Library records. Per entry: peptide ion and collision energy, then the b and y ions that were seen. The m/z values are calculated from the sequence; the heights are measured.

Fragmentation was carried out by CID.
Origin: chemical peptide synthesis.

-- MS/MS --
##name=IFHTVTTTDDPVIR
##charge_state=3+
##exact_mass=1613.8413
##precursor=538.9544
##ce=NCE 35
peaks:
mz 175.119; rel 60; annotation y1
mz 199.613; rel 8; annotation b3²⁺
mz 242.666; rel 394; annotation y4²⁺
mz 250.137; rel 2; annotation b4²⁺
mz 261.160; rel 20; annotation b2
mz 288.203; rel 85; annotation y2
mz 299.671; rel 5; annotation b5²⁺
mz 300.179; rel 146; annotation y5²⁺
mz 350.195; rel 29; annotation b6²⁺
mz 357.693; rel 84; annotation y6²⁺
mz 387.271; rel 189; annotation y3
mz 398.219; rel 34; annotation b3
mz 451.243; rel 247; annotation b8²⁺
mz 458.740; rel 112; annotation y8²⁺
mz 484.324; rel 999; annotation y4
mz 499.266; rel 18; annotation b4
mz 509.264; rel 924; annotation y9²⁺
mz 566.269; rel 28; annotation b10²⁺
mz 598.335; rel 144; annotation b5
mz 599.351; rel 634; annotation y5
mz 609.322; rel 13; annotation y11²⁺
mz 614.796; rel 68; annotation b11²⁺
mz 664.330; rel 73; annotation b12²⁺
mz 677.852; rel 21; annotation y12²⁺
mz 699.382; rel 200; annotation b6
mz 714.378; rel 732; annotation y6
mz 720.872; rel 115; annotation b13²⁺
mz 751.386; rel 14; annotation y13²⁺
mz 800.430; rel 165; annotation b7
mz 815.426; rel 210; annotation y7
mz 901.478; rel 64; annotation b8
mz 916.473; rel 39; annotation y8
mz 1016.505; rel 66; annotation b9
mz 1017.521; rel 37; annotation y9
mz 1116.589; rel 1; annotation y10
mz 1131.532; rel 134; annotation b10
mz 1228.584; rel 1; annotation b11
mz 1327.653; rel 3; annotation b12

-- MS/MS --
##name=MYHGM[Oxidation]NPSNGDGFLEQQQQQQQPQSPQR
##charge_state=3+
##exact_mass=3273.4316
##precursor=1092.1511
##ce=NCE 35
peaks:
mz 318.617; rel 7; annotation b5²⁺
mz 400.230; rel 103; annotation y3
mz 420.720; rel 6; annotation y7²⁺
mz 424.165; rel 5; annotation b7²⁺
mz 432.170; rel 6; annotation b3
mz 467.681; rel 7; annotation b8²⁺
mz 487.262; rel 85; annotation y4
mz 489.191; rel 12; annotation b4
mz 548.778; rel 11; annotation y9²⁺
mz 553.213; rel 15; annotation b10²⁺
mz 612.808; rel 13; annotation y10²⁺
mz 615.321; rel 23; annotation y5
mz 712.374; rel 999; annotation y6
mz 712.772; rel 999; annotation b13²⁺
mz 740.866; rel 35; annotation y12²⁺
mz 750.270; rel 14; annotation b6
mz 769.314; rel 21; annotation b14²⁺
mz 804.896; rel 71; annotation y13²⁺
mz 833.835; rel 42; annotation b15²⁺
mz 840.432; rel 233; annotation y7
mz 961.893; rel 77; annotation b17²⁺
mz 968.491; rel 138; annotation y8
mz 999.493; rel 15; annotation y16²⁺
mz 1048.397; rel 88; annotation b9
mz 1085.517; rel 3; annotation y18²⁺
mz 1096.549; rel 6; annotation y9
mz 1105.419; rel 22; annotation b10
mz 1114.028; rel 13; annotation y19²⁺
mz 1153.981; rel 112; annotation b20²⁺
mz 1171.049; rel 13; annotation y20²⁺
mz 1214.565; rel 4; annotation y21²⁺
mz 1224.608; rel 72; annotation y10
mz 1263.092; rel 5; annotation y22²⁺
mz 1277.467; rel 2; annotation b12
mz 1282.040; rel 495; annotation b22²⁺
mz 1320.113; rel 17; annotation y23²⁺
mz 1330.566; rel 5; annotation b23²⁺
mz 1352.667; rel 113; annotation y11
mz 1393.631; rel 180; annotation y24²⁺
mz 1394.596; rel 204; annotation b24²⁺
mz 1424.536; rel 14; annotation b13
mz 1438.112; rel 223; annotation b25²⁺
mz 1480.725; rel 36; annotation y12
mz 1490.671; rel 5; annotation y26²⁺
mz 1537.620; rel 19; annotation b14
mz 1608.784; rel 23; annotation y13
mz 1666.662; rel 13; annotation b15
mz 1737.826; rel 11; annotation y14
mz 1794.721; rel 14; annotation b16
mz 1922.780; rel 6; annotation b17

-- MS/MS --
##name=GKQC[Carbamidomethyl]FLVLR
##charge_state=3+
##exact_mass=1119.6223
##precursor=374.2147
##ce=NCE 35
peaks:
mz 144.605; rel 2; annotation y2²⁺
mz 175.119; rel 32; annotation y1
mz 186.124; rel 101; annotation b2
mz 194.139; rel 73; annotation y3²⁺
mz 237.610; rel 17; annotation b4²⁺
mz 250.681; rel 82; annotation y4²⁺
mz 288.203; rel 395; annotation y2
mz 311.144; rel 348; annotation b5²⁺
mz 324.216; rel 34; annotation y5²⁺
mz 367.686; rel 165; annotation b6²⁺
mz 387.271; rel 999; annotation y3
mz 404.231; rel 23; annotation y6²⁺
mz 417.221; rel 159; annotation b7²⁺
mz 468.260; rel 36; annotation y7²⁺
mz 474.213; rel 87; annotation b4
mz 500.355; rel 359; annotation y4
mz 532.308; rel 28; annotation y8²⁺
mz 621.281; rel 67; annotation b5
mz 647.424; rel 22; annotation y5
mz 734.365; rel 49; annotation b6
mz 833.434; rel 2; annotation b7
mz 935.513; rel 1; annotation y7

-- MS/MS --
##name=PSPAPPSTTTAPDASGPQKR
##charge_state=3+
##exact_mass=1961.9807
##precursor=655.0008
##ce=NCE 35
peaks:
mz 185.092; rel 5; annotation b2
mz 282.145; rel 5; annotation b3
mz 293.177; rel 2; annotation y5²⁺
mz 303.214; rel 1; annotation y2
mz 336.693; rel 3; annotation y6²⁺
mz 353.182; rel 100; annotation b4
mz 372.212; rel 49; annotation y7²⁺
mz 429.725; rel 1; annotation y8²⁺
mz 431.272; rel 1; annotation y3
mz 450.235; rel 8; annotation b5
mz 478.251; rel 31; annotation y9²⁺
mz 513.770; rel 7; annotation y10²⁺
mz 528.325; rel 4; annotation y4
mz 564.294; rel 1; annotation y11²⁺
mz 585.347; rel 7; annotation y5
mz 614.818; rel 9; annotation y12²⁺
mz 634.320; rel 8; annotation b7
mz 665.341; rel 4; annotation y13²⁺
mz 672.379; rel 6; annotation y6
mz 708.857; rel 5; annotation y14²⁺
mz 735.367; rel 2; annotation b8
mz 743.416; rel 12; annotation y7
mz 757.384; rel 94; annotation y15²⁺
mz 805.910; rel 999; annotation y16²⁺
mz 836.415; rel 2; annotation b9
mz 841.429; rel 88; annotation y17²⁺
mz 858.443; rel 2; annotation y8
mz 889.955; rel 860; annotation y18²⁺
mz 894.942; rel 1; annotation b19²⁺
mz 933.471; rel 75; annotation y19²⁺
mz 937.463; rel 3; annotation b10
mz 955.496; rel 36; annotation y9
mz 1008.500; rel 9; annotation b11
mz 1026.533; rel 4; annotation y10
mz 1220.579; rel 6; annotation b13
mz 1291.616; rel 1; annotation b14
mz 1329.676; rel 1; annotation y13
mz 1378.649; rel 1; annotation b15
mz 1513.760; rel 1; annotation y15
mz 1660.781; rel 1; annotation b18

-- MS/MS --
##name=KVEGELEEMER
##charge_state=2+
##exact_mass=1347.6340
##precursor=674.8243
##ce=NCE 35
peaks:
mz 228.171; rel 73; annotation b2
mz 272.142; rel 44; annotation b5²⁺
mz 304.162; rel 89; annotation y2
mz 347.147; rel 75; annotation y5²⁺
mz 357.213; rel 134; annotation b3
mz 393.206; rel 39; annotation b7²⁺
mz 414.235; rel 82; annotation b4
mz 435.202; rel 188; annotation y3
mz 468.211; rel 50; annotation y7²⁺
mz 523.247; rel 29; annotation b9²⁺
mz 543.277; rel 222; annotation b5
mz 561.243; rel 54; annotation y9²⁺
mz 564.245; rel 298; annotation y4
mz 587.768; rel 236; annotation b10²⁺
mz 656.361; rel 965; annotation b6
mz 693.287; rel 233; annotation y5
mz 785.404; rel 164; annotation b7
mz 806.371; rel 377; annotation y6
mz 914.447; rel 73; annotation b8
mz 935.414; rel 96; annotation y7
mz 992.435; rel 573; annotation y8
mz 1045.487; rel 44; annotation b9
mz 1121.478; rel 999; annotation y9
mz 1174.530; rel 100; annotation b10
mz 1220.546; rel 565; annotation y10

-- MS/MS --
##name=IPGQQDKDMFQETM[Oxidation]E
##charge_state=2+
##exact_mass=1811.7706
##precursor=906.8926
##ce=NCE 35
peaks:
mz 268.166; rel 2; annotation b3
mz 295.096; rel 111; annotation y2
mz 384.206; rel 4; annotation b7²⁺
mz 396.144; rel 248; annotation y3
mz 396.224; rel 248; annotation b4
mz 441.719; rel 3; annotation b8²⁺
mz 507.240; rel 103; annotation b9²⁺
mz 524.283; rel 60; annotation b5
mz 525.186; rel 90; annotation y4
mz 580.774; rel 12; annotation b10²⁺
mz 639.310; rel 229; annotation b6
mz 644.803; rel 46; annotation b11²⁺
mz 645.255; rel 46; annotation y10²⁺
mz 653.245; rel 191; annotation y5
mz 709.284; rel 108; annotation y11²⁺
mz 709.324; rel 108; annotation b12²⁺
mz 759.848; rel 294; annotation b13²⁺
mz 767.405; rel 227; annotation b7
mz 773.313; rel 34; annotation y12²⁺
mz 800.313; rel 188; annotation y6
mz 801.824; rel 364; annotation y13²⁺
mz 833.366; rel 464; annotation b14²⁺
mz 850.351; rel 999; annotation y14²⁺
mz 882.432; rel 253; annotation b8
mz 931.354; rel 108; annotation y7
mz 1013.472; rel 331; annotation b9
mz 1046.380; rel 44; annotation y8
mz 1160.541; rel 597; annotation b10
mz 1174.475; rel 174; annotation y9
mz 1288.599; rel 587; annotation b11
mz 1289.502; rel 408; annotation y10
mz 1417.561; rel 581; annotation y11
mz 1417.642; rel 581; annotation b12
mz 1518.689; rel 210; annotation b13
mz 1602.641; rel 53; annotation y13
mz 1665.725; rel 2; annotation b14

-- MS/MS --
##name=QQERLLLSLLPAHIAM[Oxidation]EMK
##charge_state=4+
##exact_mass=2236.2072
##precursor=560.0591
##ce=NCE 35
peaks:
mz 204.102; rel 7; annotation y3²⁺
mz 257.124; rel 18; annotation b2
mz 278.153; rel 242; annotation y2
mz 292.475; rel 3; annotation y7³⁺
mz 313.138; rel 18; annotation y5²⁺
mz 316.154; rel 20; annotation y8³⁺
mz 328.180; rel 33; annotation b5²⁺
mz 348.505; rel 25; annotation y9³⁺
mz 369.680; rel 75; annotation y6²⁺
mz 384.722; rel 158; annotation b6²⁺
mz 386.167; rel 56; annotation b3
mz 386.200; rel 56; annotation y10³⁺
mz 407.196; rel 25; annotation y3
mz 438.209; rel 223; annotation y7²⁺
mz 441.264; rel 165; annotation b7²⁺
mz 452.905; rel 59; annotation y12³⁺
mz 484.780; rel 228; annotation b8²⁺
mz 490.600; rel 84; annotation y13³⁺
mz 500.628; rel 59; annotation b13³⁺
mz 522.254; rel 879; annotation y9²⁺
mz 528.295; rel 129; annotation y14³⁺
mz 538.323; rel 204; annotation b14³⁺
mz 541.322; rel 535; annotation b9²⁺
mz 542.268; rel 628; annotation b4
mz 554.231; rel 106; annotation y4
mz 562.002; rel 11; annotation b15³⁺
mz 578.796; rel 487; annotation y10²⁺
mz 597.864; rel 71; annotation b10²⁺
mz 611.013; rel 28; annotation b16³⁺
mz 625.268; rel 284; annotation y5
mz 635.338; rel 369; annotation y11²⁺
mz 646.390; rel 70; annotation b11²⁺
mz 654.028; rel 257; annotation b17³⁺
mz 655.352; rel 75; annotation b5
mz 661.037; rel 161; annotation y17³⁺
mz 678.854; rel 752; annotation y12²⁺
mz 681.909; rel 95; annotation b12²⁺
mz 697.708; rel 209; annotation b18³⁺
mz 703.723; rel 126; annotation y18³⁺
mz 735.396; rel 999; annotation y13²⁺
mz 738.352; rel 289; annotation y6
mz 750.438; rel 29; annotation b13²⁺
mz 768.436; rel 92; annotation b6
mz 791.938; rel 112; annotation y14²⁺
mz 842.499; rel 30; annotation b15²⁺
mz 848.480; rel 23; annotation y15²⁺
mz 875.411; rel 56; annotation y7
mz 881.520; rel 39; annotation b7
mz 926.531; rel 8; annotation y16²⁺
mz 946.448; rel 24; annotation y8
mz 968.552; rel 7; annotation b8
mz 980.538; rel 28; annotation b17²⁺
mz 1043.501; rel 69; annotation y9
mz 1081.636; rel 15; annotation b9
mz 1156.585; rel 2; annotation y10
mz 1291.773; rel 1; annotation b11

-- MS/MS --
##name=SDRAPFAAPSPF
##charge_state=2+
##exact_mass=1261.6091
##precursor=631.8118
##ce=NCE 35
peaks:
mz 203.066; rel 1; annotation b2
mz 263.139; rel 574; annotation y2
mz 350.171; rel 46; annotation y3
mz 359.167; rel 31; annotation b3
mz 373.185; rel 1; annotation b7²⁺
mz 408.704; rel 6; annotation b8²⁺
mz 430.204; rel 70; annotation b4
mz 447.224; rel 640; annotation y4
mz 457.230; rel 35; annotation b9²⁺
mz 500.746; rel 56; annotation b10²⁺
mz 518.261; rel 335; annotation y5
mz 527.257; rel 18; annotation b5
mz 530.782; rel 14; annotation y10²⁺
mz 549.272; rel 118; annotation b11²⁺
mz 588.296; rel 10; annotation y11²⁺
mz 589.298; rel 60; annotation y6
mz 674.326; rel 89; annotation b6
mz 736.366; rel 8; annotation y7
mz 745.363; rel 360; annotation b7
mz 816.400; rel 999; annotation b8
mz 833.419; rel 56; annotation y8
mz 904.456; rel 22; annotation y9
mz 913.453; rel 29; annotation b9
mz 1000.485; rel 384; annotation b10
mz 1060.557; rel 3; annotation y10
mz 1097.537; rel 8; annotation b11

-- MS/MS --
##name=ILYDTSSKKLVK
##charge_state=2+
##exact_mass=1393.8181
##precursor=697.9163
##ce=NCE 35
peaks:
mz 227.175; rel 86; annotation b2
mz 246.181; rel 38; annotation y2
mz 359.265; rel 65; annotation y3
mz 390.239; rel 29; annotation b3
mz 395.263; rel 2; annotation y7²⁺
mz 445.787; rel 96; annotation y8²⁺
mz 487.360; rel 102; annotation y4
mz 503.301; rel 72; annotation y9²⁺
mz 505.266; rel 97; annotation b4
mz 518.787; rel 13; annotation b9²⁺
mz 584.832; rel 999; annotation y10²⁺
mz 606.313; rel 42; annotation b5
mz 615.455; rel 92; annotation y5
mz 624.864; rel 297; annotation b11²⁺
mz 641.374; rel 345; annotation y11²⁺
mz 693.345; rel 2; annotation b6
mz 702.487; rel 27; annotation y6
mz 780.377; rel 12; annotation b7
mz 789.519; rel 146; annotation y7
mz 890.567; rel 274; annotation y8
mz 908.472; rel 45; annotation b8
mz 1005.594; rel 208; annotation y9
mz 1036.567; rel 109; annotation b9
mz 1149.651; rel 114; annotation b10
mz 1168.657; rel 339; annotation y10
mz 1248.720; rel 362; annotation b11
mz 1281.741; rel 13; annotation y11

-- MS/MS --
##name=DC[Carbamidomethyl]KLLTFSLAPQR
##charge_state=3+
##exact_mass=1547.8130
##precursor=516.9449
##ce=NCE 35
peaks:
mz 175.119; rel 8; annotation y1
mz 200.619; rel 86; annotation y3²⁺
mz 236.137; rel 33; annotation y4²⁺
mz 259.126; rel 4; annotation b4²⁺
mz 276.065; rel 20; annotation b2
mz 292.679; rel 27; annotation y5²⁺
mz 303.178; rel 15; annotation y2
mz 315.668; rel 4; annotation b5²⁺
mz 336.195; rel 60; annotation y6²⁺
mz 366.191; rel 20; annotation b6²⁺
mz 400.230; rel 999; annotation y3
mz 404.160; rel 38; annotation b3
mz 409.730; rel 65; annotation y7²⁺
mz 439.726; rel 67; annotation b7²⁺
mz 460.253; rel 54; annotation y8²⁺
mz 471.267; rel 521; annotation y4
mz 483.242; rel 124; annotation b8²⁺
mz 516.795; rel 7; annotation y9²⁺
mz 517.244; rel 7; annotation b4
mz 539.784; rel 329; annotation b9²⁺
mz 573.338; rel 4; annotation y10²⁺
mz 575.302; rel 806; annotation b10²⁺
mz 584.352; rel 136; annotation y5
mz 623.829; rel 10; annotation b11²⁺
mz 630.328; rel 49; annotation b5
mz 637.385; rel 24; annotation y11²⁺
mz 671.383; rel 113; annotation y6
mz 687.858; rel 12; annotation b12²⁺
mz 717.400; rel 3; annotation y12²⁺
mz 731.376; rel 63; annotation b6
mz 818.452; rel 15; annotation y7
mz 878.444; rel 61; annotation b7
mz 919.500; rel 2; annotation y8
mz 965.476; rel 39; annotation b8
mz 1078.560; rel 16; annotation b9
mz 1149.597; rel 15; annotation b10

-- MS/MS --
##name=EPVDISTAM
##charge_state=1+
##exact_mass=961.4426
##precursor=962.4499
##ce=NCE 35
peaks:
mz 322.143; rel 6; annotation y3
mz 326.171; rel 11; annotation b3
mz 409.175; rel 23; annotation y4
mz 441.198; rel 49; annotation b4
mz 522.259; rel 35; annotation y5
mz 554.282; rel 324; annotation b5
mz 637.286; rel 60; annotation y6
mz 641.314; rel 115; annotation b6
mz 736.355; rel 10; annotation y7
mz 742.362; rel 161; annotation b7
mz 813.399; rel 999; annotation b8
mz 833.407; rel 16; annotation y8

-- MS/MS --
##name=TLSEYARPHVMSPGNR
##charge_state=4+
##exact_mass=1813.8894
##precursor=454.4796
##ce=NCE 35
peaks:
mz 145.085; rel 3; annotation y2²⁺
mz 175.119; rel 16; annotation y1
mz 215.139; rel 999; annotation b2
mz 222.122; rel 260; annotation y4²⁺
mz 265.638; rel 105; annotation y5²⁺
mz 289.162; rel 20; annotation y2
mz 299.817; rel 4; annotation y8³⁺
mz 302.171; rel 18; annotation b3
mz 331.158; rel 63; annotation y6²⁺
mz 332.168; rel 8; annotation y9³⁺
mz 346.183; rel 112; annotation y3
mz 380.692; rel 120; annotation y7²⁺
mz 384.201; rel 10; annotation y10³⁺
mz 385.537; rel 129; annotation b10³⁺
mz 407.880; rel 38; annotation y11³⁺
mz 411.211; rel 11; annotation b7²⁺
mz 429.217; rel 292; annotation b11³⁺
mz 431.214; rel 53; annotation b4
mz 443.236; rel 559; annotation y4
mz 449.222; rel 6; annotation y8²⁺
mz 458.227; rel 3; annotation b12³⁺
mz 462.235; rel 160; annotation y12³⁺
mz 490.578; rel 3; annotation b13³⁺
mz 497.748; rel 40; annotation y9²⁺
mz 530.268; rel 538; annotation y5
mz 534.260; rel 131; annotation y14³⁺
mz 547.600; rel 21; annotation b15³⁺
mz 575.799; rel 62; annotation y10²⁺
mz 577.801; rel 253; annotation b10²⁺
mz 594.277; rel 15; annotation b5
mz 643.322; rel 61; annotation b11²⁺
mz 661.309; rel 229; annotation y6
mz 665.314; rel 8; annotation b6
mz 686.838; rel 139; annotation b12²⁺
mz 692.849; rel 410; annotation y12²⁺
mz 735.364; rel 1; annotation b13²⁺
mz 757.370; rel 10; annotation y13²⁺
mz 760.377; rel 17; annotation y7
mz 763.875; rel 4; annotation b14²⁺
mz 800.886; rel 4; annotation y14²⁺
mz 821.415; rel 7; annotation b7
mz 994.489; rel 1; annotation y9
mz 1055.527; rel 2; annotation b9

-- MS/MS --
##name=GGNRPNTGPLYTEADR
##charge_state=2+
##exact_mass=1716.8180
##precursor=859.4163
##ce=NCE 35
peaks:
mz 290.146; rel 25; annotation y2
mz 361.183; rel 204; annotation y3
mz 385.194; rel 256; annotation b4
mz 482.247; rel 21; annotation b5
mz 482.740; rel 21; annotation y8²⁺
mz 482.752; rel 21; annotation b10²⁺
mz 490.226; rel 54; annotation y4
mz 511.251; rel 19; annotation y9²⁺
mz 564.283; rel 24; annotation b11²⁺
mz 591.273; rel 166; annotation y5
mz 596.290; rel 75; annotation b6
mz 667.323; rel 70; annotation y12²⁺
mz 679.328; rel 68; annotation b13²⁺
mz 697.338; rel 82; annotation b7
mz 714.847; rel 24; annotation b14²⁺
mz 745.373; rel 120; annotation y13²⁺
mz 754.337; rel 253; annotation y6
mz 754.359; rel 253; annotation b8
mz 772.360; rel 45; annotation b15²⁺
mz 802.395; rel 67; annotation y14²⁺
mz 830.906; rel 32; annotation y15²⁺
mz 851.412; rel 451; annotation b9
mz 867.421; rel 16; annotation y7
mz 964.473; rel 453; annotation y8
mz 964.496; rel 453; annotation b10
mz 1021.495; rel 332; annotation y9
mz 1122.543; rel 161; annotation y10
mz 1127.559; rel 270; annotation b11
mz 1228.607; rel 82; annotation b12
mz 1236.585; rel 50; annotation y11
mz 1333.638; rel 828; annotation y12
mz 1357.650; rel 433; annotation b13
mz 1428.687; rel 50; annotation b14
mz 1543.714; rel 999; annotation b15

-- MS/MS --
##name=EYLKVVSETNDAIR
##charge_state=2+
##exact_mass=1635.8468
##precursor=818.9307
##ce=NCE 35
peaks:
mz 288.203; rel 18; annotation y2
mz 293.113; rel 64; annotation b2
mz 359.240; rel 125; annotation y3
mz 406.197; rel 67; annotation b3
mz 410.234; rel 2; annotation b7²⁺
mz 453.220; rel 4; annotation y8²⁺
mz 474.267; rel 28; annotation y4
mz 474.755; rel 28; annotation b8²⁺
mz 525.279; rel 7; annotation b9²⁺
mz 534.292; rel 62; annotation b4
mz 552.288; rel 7; annotation y10²⁺
mz 582.301; rel 5; annotation b10²⁺
mz 588.310; rel 65; annotation y5
mz 616.336; rel 172; annotation y11²⁺
mz 633.361; rel 215; annotation b5
mz 672.878; rel 179; annotation y12²⁺
mz 675.333; rel 14; annotation b12²⁺
mz 689.358; rel 202; annotation y6
mz 731.875; rel 7; annotation b13²⁺
mz 732.429; rel 220; annotation b6
mz 754.409; rel 248; annotation y13²⁺
mz 905.432; rel 709; annotation y8
mz 948.504; rel 50; annotation b8
mz 1004.501; rel 999; annotation y9
mz 1049.551; rel 21; annotation b9
mz 1103.569; rel 654; annotation y10
mz 1163.594; rel 10; annotation b10
mz 1231.664; rel 87; annotation y11
mz 1278.621; rel 86; annotation b11
mz 1344.748; rel 10; annotation y12
mz 1349.658; rel 15; annotation b12
mz 1462.742; rel 39; annotation b13
mz 1507.812; rel 4; annotation y13